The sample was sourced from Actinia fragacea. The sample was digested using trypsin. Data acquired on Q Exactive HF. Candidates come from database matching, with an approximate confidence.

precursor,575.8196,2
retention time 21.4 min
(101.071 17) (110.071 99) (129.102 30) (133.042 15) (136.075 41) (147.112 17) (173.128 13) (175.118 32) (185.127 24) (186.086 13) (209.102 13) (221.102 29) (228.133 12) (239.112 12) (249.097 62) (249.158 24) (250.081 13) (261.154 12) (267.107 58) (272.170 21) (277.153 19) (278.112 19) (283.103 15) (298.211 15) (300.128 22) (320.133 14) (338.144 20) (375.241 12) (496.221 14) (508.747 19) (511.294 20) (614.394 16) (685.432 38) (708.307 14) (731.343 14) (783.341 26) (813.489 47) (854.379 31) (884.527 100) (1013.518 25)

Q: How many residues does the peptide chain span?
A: Residues: 10.

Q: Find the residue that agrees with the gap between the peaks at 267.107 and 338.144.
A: It works out to 71.037, which fits alanine (A) (residue mass 71.037).

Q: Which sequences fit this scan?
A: EHAQAVINLR
How sure: 99%
Alternatives: none

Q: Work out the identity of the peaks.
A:
ion	m/z
y1	175.118
y5	614.394
y6	685.432
y7	813.489
y8	884.527
y9^2	511.294
b2	267.107
b3	338.144
b2-H2O	249.097
b3-H2O	320.133
a2	239.112
int. HA	209.102
int. IN	228.133
Q immonium	101.071
H immonium	110.071

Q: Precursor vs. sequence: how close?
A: Error -0.7 ppm vs. calculated m/z 575.8200.